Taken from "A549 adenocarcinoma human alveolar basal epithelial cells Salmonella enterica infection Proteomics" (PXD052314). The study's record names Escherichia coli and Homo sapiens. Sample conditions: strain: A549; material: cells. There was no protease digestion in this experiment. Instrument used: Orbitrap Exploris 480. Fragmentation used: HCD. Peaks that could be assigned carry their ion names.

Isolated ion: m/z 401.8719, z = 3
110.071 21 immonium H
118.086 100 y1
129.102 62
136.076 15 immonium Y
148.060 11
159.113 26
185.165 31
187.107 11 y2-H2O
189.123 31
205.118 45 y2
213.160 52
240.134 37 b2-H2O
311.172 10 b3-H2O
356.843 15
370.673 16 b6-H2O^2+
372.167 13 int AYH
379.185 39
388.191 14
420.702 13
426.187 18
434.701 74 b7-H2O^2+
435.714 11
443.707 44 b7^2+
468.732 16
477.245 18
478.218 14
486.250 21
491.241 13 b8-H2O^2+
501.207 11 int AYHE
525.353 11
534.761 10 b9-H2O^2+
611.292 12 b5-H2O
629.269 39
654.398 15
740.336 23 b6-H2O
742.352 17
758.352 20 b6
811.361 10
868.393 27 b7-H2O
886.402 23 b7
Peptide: EKAYHEQLSV
Conf.: 0.90
Other contenders: none close
PTMs: none; Molecular formula: C53H82N14O18; Error: +0.6 ppm; Share of listed intensity explained: 52%; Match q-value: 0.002